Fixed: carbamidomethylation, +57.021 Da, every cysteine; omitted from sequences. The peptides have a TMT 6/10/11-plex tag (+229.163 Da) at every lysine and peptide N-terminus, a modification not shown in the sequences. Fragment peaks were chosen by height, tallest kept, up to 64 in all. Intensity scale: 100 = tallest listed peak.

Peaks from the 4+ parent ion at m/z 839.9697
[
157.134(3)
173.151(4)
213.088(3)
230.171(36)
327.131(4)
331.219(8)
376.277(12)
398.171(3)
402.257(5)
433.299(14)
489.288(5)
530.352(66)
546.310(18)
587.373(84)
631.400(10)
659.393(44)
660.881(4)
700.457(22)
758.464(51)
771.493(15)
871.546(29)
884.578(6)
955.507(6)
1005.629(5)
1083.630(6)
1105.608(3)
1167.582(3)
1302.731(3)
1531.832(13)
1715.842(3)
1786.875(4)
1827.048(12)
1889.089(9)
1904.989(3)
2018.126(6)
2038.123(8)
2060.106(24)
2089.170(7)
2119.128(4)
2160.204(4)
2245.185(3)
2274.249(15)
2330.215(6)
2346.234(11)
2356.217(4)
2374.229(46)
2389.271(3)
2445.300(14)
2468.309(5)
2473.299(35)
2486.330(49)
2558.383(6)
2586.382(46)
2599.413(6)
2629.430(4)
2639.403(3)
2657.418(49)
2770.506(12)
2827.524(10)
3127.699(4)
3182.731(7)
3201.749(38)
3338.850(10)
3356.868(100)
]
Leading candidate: TASGIVIPDNAAEKPDQGEVLAIGPGK with a sodium ion in place of a proton (+21.982 Da) (unlocalised), 90%
From protein: Co-chaperonin GroES (groES, Q0KDR8)
Location: 21-47
Species: Cupriavidus necator
Fragment matches:
* 376.277 = y1
* 433.299 = y2
* 530.352 = y3
* 587.373 = y4
* 700.457 = y5
* 771.493 = y6
* 884.578 = y7
* 1531.832 = y13
* 1889.089 = y14
* 2018.126 = y15
* 2089.170 = y16
* 2160.204 = y17
* 2274.249 = y18
* 2389.271 = y19
* 2486.330 = y20
* 2599.413 = y21
* 331.219 = b1
* 402.257 = b2
* 489.288 = b3
* 546.310 = b4
* 659.393 = b5
* 758.464 = b6
* 871.546 = b7
* 1083.630 = b9
* 2060.106 = b16
* 2245.185 = b18
* 2374.229 = b19
* 2473.299 = b20
* 2586.382 = b21
* 2657.418 = b22
* 2770.506 = b23
* 2827.524 = b24
* 2468.309 = y20-18
* 2356.217 = b19-18
* 2639.403 = b22-18
* 631.400 = a5
* 2346.234 = a19
* 2445.300 = a20
* 2558.383 = a21
* 2629.430 = a22
* 3356.868 = prec
* 213.088 = internal PD
* 327.131 = internal PDN
* 398.171 = internal PDNA
* 230.171 = whole tag

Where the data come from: The specimen is from Cupriavidus necator H16. Conditions of this sample: strain: H16; material: cells. Proteins were proteolysed with trypsin. The spectra were recorded on Q Exactive. Processing: isotope clusters collapsed and converted to charge 1; other peaks left as measured.